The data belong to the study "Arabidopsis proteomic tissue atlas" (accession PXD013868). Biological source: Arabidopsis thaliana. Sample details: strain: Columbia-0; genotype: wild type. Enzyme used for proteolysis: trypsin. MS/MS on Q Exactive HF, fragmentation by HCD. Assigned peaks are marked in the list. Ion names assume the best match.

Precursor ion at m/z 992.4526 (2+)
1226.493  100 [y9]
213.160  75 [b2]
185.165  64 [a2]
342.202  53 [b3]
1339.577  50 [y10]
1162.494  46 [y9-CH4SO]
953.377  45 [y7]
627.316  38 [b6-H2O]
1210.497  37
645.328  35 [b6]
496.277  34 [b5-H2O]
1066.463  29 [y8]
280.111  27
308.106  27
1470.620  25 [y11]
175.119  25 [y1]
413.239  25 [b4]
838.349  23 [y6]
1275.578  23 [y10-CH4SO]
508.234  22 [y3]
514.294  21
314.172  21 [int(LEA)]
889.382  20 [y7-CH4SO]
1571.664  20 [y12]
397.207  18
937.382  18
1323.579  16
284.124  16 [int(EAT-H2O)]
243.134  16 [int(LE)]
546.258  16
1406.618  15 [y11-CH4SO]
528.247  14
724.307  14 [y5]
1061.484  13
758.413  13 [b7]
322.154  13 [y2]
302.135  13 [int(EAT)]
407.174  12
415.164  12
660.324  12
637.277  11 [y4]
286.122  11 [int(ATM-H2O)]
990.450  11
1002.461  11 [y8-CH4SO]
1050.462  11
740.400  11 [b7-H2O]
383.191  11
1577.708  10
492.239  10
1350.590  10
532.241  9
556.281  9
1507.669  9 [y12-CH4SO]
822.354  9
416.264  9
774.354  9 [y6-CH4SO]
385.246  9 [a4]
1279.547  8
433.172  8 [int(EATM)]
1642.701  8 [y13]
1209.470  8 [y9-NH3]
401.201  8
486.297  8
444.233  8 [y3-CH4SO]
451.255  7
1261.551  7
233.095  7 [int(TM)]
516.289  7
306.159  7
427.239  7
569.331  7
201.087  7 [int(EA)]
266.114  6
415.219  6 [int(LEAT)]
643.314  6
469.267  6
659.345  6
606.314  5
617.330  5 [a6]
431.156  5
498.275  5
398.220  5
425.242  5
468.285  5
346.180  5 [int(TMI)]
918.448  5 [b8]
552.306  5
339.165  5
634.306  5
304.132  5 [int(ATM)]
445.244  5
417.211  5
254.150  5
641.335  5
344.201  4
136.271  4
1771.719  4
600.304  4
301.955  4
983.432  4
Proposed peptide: VLEATMIC[Carbamidomethyl]IDNSEWM[Oxidation]R
Match confidence: 99%
Theoretical neutral mass: 1982.8900 Da
Precursor mass error: +0.3 ppm
Explained intensity: 66%
Order not shown by the fragments: V1-L2